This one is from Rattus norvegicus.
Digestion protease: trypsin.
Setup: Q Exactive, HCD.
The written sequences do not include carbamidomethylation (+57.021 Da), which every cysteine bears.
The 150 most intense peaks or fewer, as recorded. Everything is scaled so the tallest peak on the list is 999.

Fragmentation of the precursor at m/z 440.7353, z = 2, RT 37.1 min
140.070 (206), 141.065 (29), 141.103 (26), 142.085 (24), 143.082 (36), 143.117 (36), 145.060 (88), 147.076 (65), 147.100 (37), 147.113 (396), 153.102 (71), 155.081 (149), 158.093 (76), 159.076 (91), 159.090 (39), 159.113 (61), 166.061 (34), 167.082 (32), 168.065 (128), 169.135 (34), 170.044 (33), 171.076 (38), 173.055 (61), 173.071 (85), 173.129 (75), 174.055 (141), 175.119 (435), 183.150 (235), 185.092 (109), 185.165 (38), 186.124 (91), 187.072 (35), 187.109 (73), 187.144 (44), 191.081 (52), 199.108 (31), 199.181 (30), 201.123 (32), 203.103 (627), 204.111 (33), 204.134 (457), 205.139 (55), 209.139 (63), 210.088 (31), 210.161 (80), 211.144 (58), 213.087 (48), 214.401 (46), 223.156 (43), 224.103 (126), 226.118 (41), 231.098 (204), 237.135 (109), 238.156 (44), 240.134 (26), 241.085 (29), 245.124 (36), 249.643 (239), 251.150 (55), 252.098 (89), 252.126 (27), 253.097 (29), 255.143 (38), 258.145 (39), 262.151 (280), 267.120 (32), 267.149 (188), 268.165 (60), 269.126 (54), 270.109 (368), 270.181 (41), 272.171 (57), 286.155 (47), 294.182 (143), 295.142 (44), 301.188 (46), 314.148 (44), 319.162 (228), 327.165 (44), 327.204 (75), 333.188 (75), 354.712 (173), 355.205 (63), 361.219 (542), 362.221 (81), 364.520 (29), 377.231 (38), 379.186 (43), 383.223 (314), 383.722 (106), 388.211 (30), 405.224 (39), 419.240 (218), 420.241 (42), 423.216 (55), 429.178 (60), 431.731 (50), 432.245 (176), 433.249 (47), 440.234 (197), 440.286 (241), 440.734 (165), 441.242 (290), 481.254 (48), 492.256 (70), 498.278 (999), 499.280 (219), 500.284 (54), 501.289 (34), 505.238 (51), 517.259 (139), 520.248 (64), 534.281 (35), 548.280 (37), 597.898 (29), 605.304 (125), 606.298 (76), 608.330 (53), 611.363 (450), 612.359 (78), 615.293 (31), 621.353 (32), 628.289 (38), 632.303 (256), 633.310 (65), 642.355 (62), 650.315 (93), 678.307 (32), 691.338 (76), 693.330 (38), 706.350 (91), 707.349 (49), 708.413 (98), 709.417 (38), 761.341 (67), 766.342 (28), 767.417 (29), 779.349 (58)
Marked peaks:
175.12,y1+ +R
262.15,y2+ +S
361.22,y3+ +V
498.28,y4+ +H
249.64,y4++
611.36,y5+ +L
708.41,y6+ +P
354.71,y6++
383.22,y7++ +G
173.06,b2+ +DG
270.11,b3+ +P
520.25,b5+ +LH
706.35,b7+ +VS
158.09,y1-NH3+
245.12,y2-NH3+
481.25,y4-NH3+
252.10,b3-H2O+
145.06,a2+
492.26,a5+
431.73,precursor-H2O++
440.73,precursor++
268.17,int. GPL
405.22,int. GPLH
362.22,y3+ isotope
383.72,y7++ isotope
499.28,y4+ isotope
500.28,y4+ 2nd isotope
501.29,y4+ 3rd isotope
707.35,b7+ isotope
709.42,y6+ isotope
Candidates:
- DGPLHVSR (prob. 99%)
Formula: C37H61N13O12
Calculated mass: 879.4563 Da
Intensity explained: 37%
Bonds covered: 7 of 7
Order not fixed by the main ion series: none